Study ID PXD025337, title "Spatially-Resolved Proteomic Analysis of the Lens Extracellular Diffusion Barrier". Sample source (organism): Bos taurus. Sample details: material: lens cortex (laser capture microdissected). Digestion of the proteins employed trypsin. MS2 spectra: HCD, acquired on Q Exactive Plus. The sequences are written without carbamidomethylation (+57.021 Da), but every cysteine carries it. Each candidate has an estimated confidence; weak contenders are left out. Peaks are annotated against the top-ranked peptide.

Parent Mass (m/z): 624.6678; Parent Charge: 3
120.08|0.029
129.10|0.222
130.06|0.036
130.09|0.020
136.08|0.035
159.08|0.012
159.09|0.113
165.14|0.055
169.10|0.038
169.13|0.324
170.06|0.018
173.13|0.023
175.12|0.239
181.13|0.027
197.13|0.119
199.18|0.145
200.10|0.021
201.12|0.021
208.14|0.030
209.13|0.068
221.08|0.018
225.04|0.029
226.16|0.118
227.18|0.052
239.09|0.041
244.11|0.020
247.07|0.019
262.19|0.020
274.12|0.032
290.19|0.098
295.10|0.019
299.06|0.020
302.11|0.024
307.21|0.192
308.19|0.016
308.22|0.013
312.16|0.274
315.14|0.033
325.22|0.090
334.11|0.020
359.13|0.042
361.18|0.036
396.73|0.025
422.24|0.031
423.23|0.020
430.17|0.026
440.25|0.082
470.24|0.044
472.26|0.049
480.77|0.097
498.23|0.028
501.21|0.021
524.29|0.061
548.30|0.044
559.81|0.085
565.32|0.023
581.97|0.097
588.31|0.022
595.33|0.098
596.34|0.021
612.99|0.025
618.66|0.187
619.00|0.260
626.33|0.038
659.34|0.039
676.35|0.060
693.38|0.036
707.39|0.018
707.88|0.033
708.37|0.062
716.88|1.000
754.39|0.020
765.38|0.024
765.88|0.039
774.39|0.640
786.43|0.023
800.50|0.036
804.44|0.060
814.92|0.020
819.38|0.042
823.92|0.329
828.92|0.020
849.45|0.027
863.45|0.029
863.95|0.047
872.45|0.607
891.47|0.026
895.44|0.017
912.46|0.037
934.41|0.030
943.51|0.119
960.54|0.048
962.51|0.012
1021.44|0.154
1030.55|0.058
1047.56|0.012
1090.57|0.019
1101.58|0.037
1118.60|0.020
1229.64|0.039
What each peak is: 120.08 immonium F, 159.08 int AS, 159.09 immonium W, 169.10 int PA, 169.13 int PV-CO, 175.12 y1, 197.13 int PV, 200.10 int GAA, 208.14 b2-H2O, 209.13 b2-NH3, 226.16 b2, 244.11 int WG, 274.12 int DW-CO, 302.11 int DW, 307.21 b3-H2O, 312.16 int PVD, 315.14 int WGA, 325.22 b3, 359.13 int DWG, 396.73 y6^2, 422.24 b4-H2O, 423.23 b4-NH3, 430.17 int DWGA, 440.25 b4, 472.26 y8-NH3^2, 480.77 y8^2, 498.23 int PVDW, 524.29 y9^2, 548.30 y4-NH3, 559.81 y10^2, 565.32 y4, 581.97 y16^3, 595.33 y11^2, 618.66 precursor-H2O^3, 619.00 precursor-NH3^3, 626.33 b5, 676.35 y5-NH3, 693.38 y5, 707.88 y13-H2O^2, 708.37 y13-NH3^2, 716.88 y13^2, 754.39 b7, 765.38 y14-H2O^2, 765.88 y14-NH3^2, 774.39 y14^2, 814.92 y15-H2O^2, 823.92 y15^2, 849.45 b16^2, 863.45 y16-H2O^2, 863.95 y16-H2O^2 isotope, 872.45 y16^2, 912.46 b9, 943.51 y8-NH3, 960.54 y8, 1030.55 y9-NH3, 1047.56 y9, 1101.58 y10-NH3, 1118.60 y10, 1229.64 y12-NH3
Suggested sequence: KPVDWGAASPAVQSFRR
Estimated confidence: confident
Formula: C84H130N26O23 | Mass error: +0.7 ppm | Explained intensity: 80%